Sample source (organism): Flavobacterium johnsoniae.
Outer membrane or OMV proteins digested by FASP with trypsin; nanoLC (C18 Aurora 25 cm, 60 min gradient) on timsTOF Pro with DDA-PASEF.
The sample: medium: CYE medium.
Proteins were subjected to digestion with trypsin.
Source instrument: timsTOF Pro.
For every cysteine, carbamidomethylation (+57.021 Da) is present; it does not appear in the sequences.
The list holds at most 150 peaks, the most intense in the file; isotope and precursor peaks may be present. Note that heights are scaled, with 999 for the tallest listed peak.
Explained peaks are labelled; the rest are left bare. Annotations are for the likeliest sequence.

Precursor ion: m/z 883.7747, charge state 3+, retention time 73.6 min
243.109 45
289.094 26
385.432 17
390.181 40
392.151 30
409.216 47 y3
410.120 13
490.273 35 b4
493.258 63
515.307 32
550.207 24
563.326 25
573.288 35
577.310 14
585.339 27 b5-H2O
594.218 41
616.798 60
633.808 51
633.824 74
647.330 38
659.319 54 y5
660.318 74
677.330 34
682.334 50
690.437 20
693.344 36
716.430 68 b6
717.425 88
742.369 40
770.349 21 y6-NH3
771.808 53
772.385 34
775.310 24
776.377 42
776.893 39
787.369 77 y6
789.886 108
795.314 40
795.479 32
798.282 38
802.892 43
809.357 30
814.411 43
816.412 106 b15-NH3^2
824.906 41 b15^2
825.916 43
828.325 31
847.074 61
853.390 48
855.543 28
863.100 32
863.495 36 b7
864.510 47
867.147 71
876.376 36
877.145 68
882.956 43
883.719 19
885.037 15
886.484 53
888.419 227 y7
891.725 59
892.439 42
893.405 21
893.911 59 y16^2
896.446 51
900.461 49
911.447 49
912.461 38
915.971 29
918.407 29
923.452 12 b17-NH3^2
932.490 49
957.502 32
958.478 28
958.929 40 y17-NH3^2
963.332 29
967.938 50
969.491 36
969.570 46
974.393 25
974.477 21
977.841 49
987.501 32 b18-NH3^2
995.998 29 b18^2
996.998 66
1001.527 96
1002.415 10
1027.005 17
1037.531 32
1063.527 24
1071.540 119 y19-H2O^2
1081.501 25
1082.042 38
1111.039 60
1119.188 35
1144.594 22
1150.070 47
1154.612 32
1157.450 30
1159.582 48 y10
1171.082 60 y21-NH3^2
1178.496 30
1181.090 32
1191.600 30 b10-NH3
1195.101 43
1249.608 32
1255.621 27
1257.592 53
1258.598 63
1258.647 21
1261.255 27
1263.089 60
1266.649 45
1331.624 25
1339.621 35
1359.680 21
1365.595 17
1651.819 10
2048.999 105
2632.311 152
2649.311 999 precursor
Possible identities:
1. KYPTLLFCQGGPQSALTQSYSFR, fairly high, 90%
Modifications: only the fixed ones
Formula: C120H181N31O35S
Calculated mass: 2648.3057 Da
Mass error: -1.3 ppm
Matched intensity: 34%
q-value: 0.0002
Source protein: Dipeptidyl aminopeptidase/acylaminoacyl peptidase (SAMN05444388_111135, A0A1M5THK4)
Neutral mass: 2648.302 Da
Residues whose order the peaks leave open: K1-T4, C8-Q13, S14-A15, S19-Y20, S21-R23